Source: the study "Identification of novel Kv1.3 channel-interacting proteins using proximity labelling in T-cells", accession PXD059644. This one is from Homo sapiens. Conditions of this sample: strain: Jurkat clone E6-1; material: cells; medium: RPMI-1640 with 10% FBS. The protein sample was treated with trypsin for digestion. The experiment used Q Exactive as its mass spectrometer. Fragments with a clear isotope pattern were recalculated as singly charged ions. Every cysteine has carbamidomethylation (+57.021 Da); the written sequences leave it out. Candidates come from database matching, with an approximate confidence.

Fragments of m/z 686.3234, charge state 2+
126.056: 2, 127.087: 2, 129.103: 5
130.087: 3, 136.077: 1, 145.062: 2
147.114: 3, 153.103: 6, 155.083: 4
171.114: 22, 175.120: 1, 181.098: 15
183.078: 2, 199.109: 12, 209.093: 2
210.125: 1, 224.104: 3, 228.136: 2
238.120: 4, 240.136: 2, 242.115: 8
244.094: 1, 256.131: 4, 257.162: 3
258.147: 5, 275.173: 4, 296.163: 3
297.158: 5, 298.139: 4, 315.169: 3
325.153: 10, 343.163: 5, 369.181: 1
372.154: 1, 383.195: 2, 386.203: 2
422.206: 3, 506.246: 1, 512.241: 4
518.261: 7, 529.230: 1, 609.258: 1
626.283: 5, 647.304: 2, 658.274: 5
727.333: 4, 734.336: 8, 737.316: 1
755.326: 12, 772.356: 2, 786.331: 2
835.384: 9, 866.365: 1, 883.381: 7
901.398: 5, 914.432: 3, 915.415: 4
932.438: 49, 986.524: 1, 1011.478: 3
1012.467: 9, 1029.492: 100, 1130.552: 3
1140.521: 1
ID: SGPTPPTSENEQK
Match confidence: 0.99
PTMs: none
Elemental formula: C56H90N16O24
Calculated mass: 1370.6314 Da
Bonds covered: 10 of 12
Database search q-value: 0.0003
Organism: Homo sapiens
Precursor neutral mass: 1370.632 Da
Order not fixed by the main ion series: S1-G2, N10-E11
Explained peaks:
126.056: 2 "unknown", 127.087: 2 "internal-GP-CO", 129.103: 5 "y1-H2O"
130.087: 3 "y1-NH3", 136.077: 1 "unknown", 145.062: 2 "b2"
147.114: 3 "y1", 153.103: 6 "unknown", 155.083: 4 "internal-GP"
171.114: 22 "internal-PT-CO", 175.120: 1 "unknown", 181.098: 15 "internal-PT-H2O"
183.078: 2 "unknown", 199.109: 12 "internal-PT", 209.093: 2 "unknown"
210.125: 1 "unknown", 224.104: 3 "b3-H2O", 228.136: 2 "unknown"
238.120: 4 "internal-GPT-H2O", 240.136: 2 "unknown", 242.115: 8 "b3"
244.094: 1 "internal-EN", 256.131: 4 "internal-GPT", 257.162: 3 "y2-H2O"
258.147: 5 "y2-NH3", 275.173: 4 "y2", 296.163: 3 "internal-PTP"
297.158: 5 "unknown", 298.139: 4 "unknown", 315.169: 3 "a4"
325.153: 10 "b4-H2O", 343.163: 5 "b4", 369.181: 1 "unknown"
372.154: 1 "internal-NEQ", 383.195: 2 "internal-PPTS", 386.203: 2 "y3-H2O"
422.206: 3 "b5-H2O", 506.246: 1 "y9-H2O 2+", 512.241: 4 "internal-PPTSE"
518.261: 7 "y4", 529.230: 1 "internal-PTSEN", 609.258: 1 "unknown"
626.283: 5 "internal-PPTSEN", 647.304: 2 "y5", 658.274: 5 "internal-PTSENE"
727.333: 4 "unknown", 734.336: 8 "y6", 737.316: 1 "unknown"
755.326: 12 "unknown", 772.356: 2 "unknown", 786.331: 2 "unknown"
835.384: 9 "y7", 866.365: 1 "unknown", 883.381: 7 "unknown"
901.398: 5 "unknown", 914.432: 3 "y8-H2O", 915.415: 4 "y8-NH3"
932.438: 49 "y8", 986.524: 1 "unknown", 1011.478: 3 "y9-H2O"
1012.467: 9 "y9-NH3", 1029.492: 100 "y9", 1130.552: 3 "unknown"
1140.521: 1 "unknown"